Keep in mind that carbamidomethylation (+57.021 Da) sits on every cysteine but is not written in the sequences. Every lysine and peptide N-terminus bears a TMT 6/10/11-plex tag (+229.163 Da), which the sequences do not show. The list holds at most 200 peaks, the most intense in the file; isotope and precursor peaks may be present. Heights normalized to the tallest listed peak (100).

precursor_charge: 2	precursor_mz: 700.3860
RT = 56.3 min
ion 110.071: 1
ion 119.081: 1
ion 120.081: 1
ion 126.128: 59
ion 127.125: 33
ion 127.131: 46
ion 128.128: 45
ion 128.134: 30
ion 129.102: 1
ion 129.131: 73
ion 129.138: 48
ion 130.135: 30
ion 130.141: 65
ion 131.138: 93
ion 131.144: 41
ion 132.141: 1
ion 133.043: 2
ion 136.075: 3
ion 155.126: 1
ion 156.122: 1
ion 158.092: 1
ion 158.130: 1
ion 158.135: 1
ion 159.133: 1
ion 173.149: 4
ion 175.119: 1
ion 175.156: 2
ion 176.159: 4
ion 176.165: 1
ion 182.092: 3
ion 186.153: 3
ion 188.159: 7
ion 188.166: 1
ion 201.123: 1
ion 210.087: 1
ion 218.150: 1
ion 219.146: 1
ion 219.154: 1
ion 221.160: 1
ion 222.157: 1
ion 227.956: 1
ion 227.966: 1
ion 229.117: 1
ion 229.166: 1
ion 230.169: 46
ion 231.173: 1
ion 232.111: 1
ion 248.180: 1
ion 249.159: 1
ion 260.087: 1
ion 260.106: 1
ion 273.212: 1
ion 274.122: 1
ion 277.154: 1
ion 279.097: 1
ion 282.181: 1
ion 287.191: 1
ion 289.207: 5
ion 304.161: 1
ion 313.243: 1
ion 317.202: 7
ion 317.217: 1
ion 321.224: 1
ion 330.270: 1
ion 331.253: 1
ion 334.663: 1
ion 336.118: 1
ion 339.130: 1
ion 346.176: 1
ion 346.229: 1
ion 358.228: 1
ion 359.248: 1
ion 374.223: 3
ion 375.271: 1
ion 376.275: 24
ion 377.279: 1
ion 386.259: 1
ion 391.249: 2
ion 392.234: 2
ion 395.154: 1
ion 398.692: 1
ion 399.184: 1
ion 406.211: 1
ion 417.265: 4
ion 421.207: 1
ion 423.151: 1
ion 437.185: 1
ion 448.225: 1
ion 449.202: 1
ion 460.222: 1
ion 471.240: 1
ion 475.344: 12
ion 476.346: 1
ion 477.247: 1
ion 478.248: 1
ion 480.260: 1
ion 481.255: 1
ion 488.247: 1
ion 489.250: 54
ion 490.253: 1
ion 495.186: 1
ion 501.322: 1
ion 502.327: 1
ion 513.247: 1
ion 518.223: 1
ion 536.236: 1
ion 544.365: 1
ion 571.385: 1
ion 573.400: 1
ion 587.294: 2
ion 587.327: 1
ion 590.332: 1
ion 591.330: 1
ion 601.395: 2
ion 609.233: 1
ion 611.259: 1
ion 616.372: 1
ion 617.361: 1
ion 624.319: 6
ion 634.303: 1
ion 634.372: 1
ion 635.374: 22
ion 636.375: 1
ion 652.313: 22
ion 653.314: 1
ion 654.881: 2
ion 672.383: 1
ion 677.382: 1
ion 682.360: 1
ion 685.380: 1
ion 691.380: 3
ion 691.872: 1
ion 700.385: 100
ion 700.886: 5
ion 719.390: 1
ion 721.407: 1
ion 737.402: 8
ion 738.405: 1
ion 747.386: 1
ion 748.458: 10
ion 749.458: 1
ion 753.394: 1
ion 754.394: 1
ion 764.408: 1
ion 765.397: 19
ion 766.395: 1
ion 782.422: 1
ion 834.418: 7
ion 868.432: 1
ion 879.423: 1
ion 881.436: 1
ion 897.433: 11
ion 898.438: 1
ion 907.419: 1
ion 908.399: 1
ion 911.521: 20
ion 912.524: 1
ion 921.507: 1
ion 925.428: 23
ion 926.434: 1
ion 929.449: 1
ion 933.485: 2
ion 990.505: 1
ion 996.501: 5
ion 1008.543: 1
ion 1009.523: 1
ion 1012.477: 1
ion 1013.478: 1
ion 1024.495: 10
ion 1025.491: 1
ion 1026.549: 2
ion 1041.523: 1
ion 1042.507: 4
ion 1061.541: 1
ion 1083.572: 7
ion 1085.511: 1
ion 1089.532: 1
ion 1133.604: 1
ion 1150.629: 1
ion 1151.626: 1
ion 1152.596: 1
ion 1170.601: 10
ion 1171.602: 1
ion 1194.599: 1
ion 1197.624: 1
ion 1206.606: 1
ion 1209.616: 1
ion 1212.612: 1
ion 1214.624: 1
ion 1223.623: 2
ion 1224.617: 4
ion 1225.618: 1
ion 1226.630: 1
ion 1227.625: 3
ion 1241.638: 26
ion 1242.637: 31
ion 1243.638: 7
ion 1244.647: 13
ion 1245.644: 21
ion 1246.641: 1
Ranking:
1) SGDYLCVK, 0.99
Modified residues: only the fixed ones
Chemical formula: C56[13C]8H104N12[15N]2O18S
Theoretical neutral mass: 1398.7583 Da
Error: -0.6 ppm
Explained intensity: 81%
From protein: Eukaryotic translation initiation factor 3 subunit B (eIF3b, Q0E940)
Observed mass: 1398.757 Da
Annotated peaks: 700.385 (parent++) | 131.138 (reporter ion) | 129.131 (reporter ion) | 130.141 (reporter ion) | 126.128 (reporter ion) | 489.250 (b3) | 129.138 (reporter ion) | 127.131 (reporter ion) | 230.169 (cleaved tag) | 128.128 (reporter ion) | 131.144 (reporter ion) | 127.125 (reporter ion) | 130.135 (reporter ion) | 128.134 (reporter ion) | 376.275 (y1) | 925.428 (b6) | 652.313 (b4) | 635.374 (y3) | 911.521 (y5) | 765.397 (b5) | 475.344 (y2) | 897.433 (a6) | 748.458 (y4) | 1024.495 (b7) | 737.402 (a5) | 317.202 (b1) | 1083.572 (y7) | 624.319 (a4) | 700.886 (parent++ isotope) | 996.501 (a7) | 289.207 (a1) | 691.380 (parent-H2O++) | 136.075 (Y immonium) | 374.223 (b2) | 1026.549 (y6) | 133.043 (C(cam) immonium) | 336.118 (GDY internal) | 232.111 (CV-CO internal) | 437.185 (YLC internal) | 926.434 (b6 isotope) | 691.872 (parent-NH3++) | 490.253 (b3 isotope) | 346.229 (a2) | 132.141 (reporter ion isotope) | 274.122 (LC internal) | 912.524 (y5 isotope) | 359.248 (y1-NH3) | 377.279 (y1 isotope) | 747.386 (b5-H2O) | 471.240 (b3-H2O) | 231.173 (cleaved tag isotope) | 898.438 (a6 isotope) | 449.202 (GDYL internal) | 1025.491 (b7 isotope) | 653.314 (b4 isotope) | 1009.523 (y6-NH3) | 907.419 (b6-H2O) | 260.106 (CV internal) | 279.097 (DY internal) | 1008.543 (y6-H2O) | 636.375 (y3 isotope) | 476.346 (y2 isotope) | 617.361 (y3-H2O) | 634.303 (b4-H2O) | 749.458 (y4 isotope) | 249.159 (YL-CO internal) | 738.405 (a5 isotope) | 277.154 (YL internal) | 766.395 (b5 isotope)

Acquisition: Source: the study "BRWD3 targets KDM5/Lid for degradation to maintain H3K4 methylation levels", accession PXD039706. The sample comes from Drosophila melanogaster. The sample: material: embryos; time: 18-24 h after egg laying; extract: anti-HA immunoprecipitation; mixed conditions: BRWD3-HA IP and Oregon-R control IP, 3 replicates each. Proteolysis was carried out with trypsin. For these measurements the instrument was Orbitrap Fusion and fragmentation was done by HCD.